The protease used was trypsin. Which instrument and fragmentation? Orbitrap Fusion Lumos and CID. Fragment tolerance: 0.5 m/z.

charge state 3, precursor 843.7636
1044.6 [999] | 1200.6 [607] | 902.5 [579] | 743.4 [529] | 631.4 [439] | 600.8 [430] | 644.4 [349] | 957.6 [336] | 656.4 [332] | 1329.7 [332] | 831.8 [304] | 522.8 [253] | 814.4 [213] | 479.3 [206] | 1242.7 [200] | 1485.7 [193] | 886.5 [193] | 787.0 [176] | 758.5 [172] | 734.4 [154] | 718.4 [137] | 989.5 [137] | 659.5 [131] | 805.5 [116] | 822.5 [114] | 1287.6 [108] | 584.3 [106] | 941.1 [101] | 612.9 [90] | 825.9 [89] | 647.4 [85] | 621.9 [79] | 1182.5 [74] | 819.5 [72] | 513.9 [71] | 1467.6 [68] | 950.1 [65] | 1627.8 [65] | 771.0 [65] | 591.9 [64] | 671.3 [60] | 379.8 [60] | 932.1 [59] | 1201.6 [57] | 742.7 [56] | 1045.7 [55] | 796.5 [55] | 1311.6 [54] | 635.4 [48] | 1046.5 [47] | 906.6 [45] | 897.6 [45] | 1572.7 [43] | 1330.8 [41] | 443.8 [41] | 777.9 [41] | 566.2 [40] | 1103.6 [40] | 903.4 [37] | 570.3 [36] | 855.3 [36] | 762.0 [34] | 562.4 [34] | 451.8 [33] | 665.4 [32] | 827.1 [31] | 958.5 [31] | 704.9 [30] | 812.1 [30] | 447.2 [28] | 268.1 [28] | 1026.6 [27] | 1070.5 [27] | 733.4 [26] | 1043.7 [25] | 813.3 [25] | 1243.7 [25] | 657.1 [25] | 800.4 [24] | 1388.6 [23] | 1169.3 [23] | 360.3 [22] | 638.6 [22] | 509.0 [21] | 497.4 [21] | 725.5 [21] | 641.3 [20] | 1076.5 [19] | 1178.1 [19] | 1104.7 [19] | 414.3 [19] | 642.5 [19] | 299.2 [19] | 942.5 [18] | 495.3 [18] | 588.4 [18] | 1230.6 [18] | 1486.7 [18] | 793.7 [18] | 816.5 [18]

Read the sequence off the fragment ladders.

The precursor's neutral mass is 2528.269 Da, given m/z 843.7636 and charge 3+.

Beginning at water plus a proton (19.018), read the y ions from the C-terminus:
y(n) 360.3: +341.3 = a stretch that the mass alone does not identify
y(n) 447.2: +86.9 = S
y(n) 631.4: +184.2 = a gap that fits A + L/I, or P + S (order open)
y(n) 718.4: +87.0 = S
y(n) 805.5: +87.1 = S
y(n) 902.5: +97.0 = P
y(n) 989.5: +87.0 = S
y(n) 1103.6: +114.1 = tentatively N, or G + G
y(n) 1200.6: +97.0 = P
y(n) 1287.6: +87.0 = S
y(n) 1388.6: +101.0 = T
y(n) 1485.7: +97.1 = P
y(n) 1572.7: +87.0 = S
Remainder from the last y ion to MH+: 956.6 = a stretch that the mass alone does not identify

b series | from N-terminus | start H+ (1.007):
b2 414.3: +413.3 = a gap that fits A + L/I, or P + S, after taking off the terminal +229.16 (order open)
b4 588.4: +174.1 = tentatively S + S
b5 659.5: +71.1 = A
b6 758.5: +99.0 = V
b8 957.6: +199.1 = a gap that fits A + Q (order open)
b9 1044.6: +87.0 = S
b11 1242.7: +198.1 = a gap that fits P + T, or V + V (order open)
b12 1329.7: +87.0 = S
b(n) 1627.8: +298.1 = a stretch that the mass alone does not identify

Putting the steps together: {413.3}{174.1}AV{199.1}SPTSP{114.1}SPSS{184.2}S{341.3}. This is not a full sequence.

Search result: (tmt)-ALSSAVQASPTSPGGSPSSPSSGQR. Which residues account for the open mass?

Gap 413.3 -> (tmt)-AL (413.284)
Gap 174.1 -> SS (174.064)
Gap 199.1 -> QA (199.096)
Gap 114.1 -> GG (114.043)
Gap 184.2 -> PS (184.085)
Gap 341.3 -> GQR (341.181)
The peptide's calculated mass is 2528.267 Da.

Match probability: 0.99
Annotated peaks: 360.3: y(3), 414.3: b(2), 447.2: y(4), 451.8: y(9)^2+, 479.3: b(8)^2+, 522.8: b(9)^2+, 570.3: b(4)-18, 588.4: b(4), 600.8: y(13)^2+, 631.4: y(6), 635.4: y(14)-18^2+, 641.3: b(5)-18, 644.4: y(14)^2+, 656.4: b(12)-18^2+, 659.5: b(5), 665.4: b(12)^2+, 704.9: b(13)-18^2+, 718.4: y(7), 733.4: b(14)-18^2+, 734.4: y(16)-18^2+, 743.4: y(16)^2+, 758.5: b(6), 762.0: b(15)-18^2+, 771.0: b(15)^2+, 777.9: y(17)-18^2+, 787.0: y(17)^2+, 805.5: y(8), 814.4: b(16)^2+, 822.5: y(18)^2+, 886.5: b(7) or y(19)^2+, 897.6: b(18)-18^2+, 902.5: y(9), 903.4: y(9) 13C, 906.6: b(18)^2+, 941.1: b(19)-18^2+, 950.1: b(19)^2+, 957.6: b(8), 958.5: b(8) 13C, 989.5: y(10), 1026.6: b(9)-18, 1044.6: b(9), 1045.7: b(9) 13C, 1103.6: y(12), 1104.7: y(12) 13C, 1182.5: y(13)-18, 1200.6: y(13), 1201.6: y(13) 13C, 1242.7: b(11), 1243.7: b(11) 13C, 1287.6: y(14), 1329.7: b(12), 1330.8: b(12) 13C, 1388.6: y(15), 1485.7: y(16), 1486.7: y(16) 13C, 1572.7: y(17), 1627.8: b(16)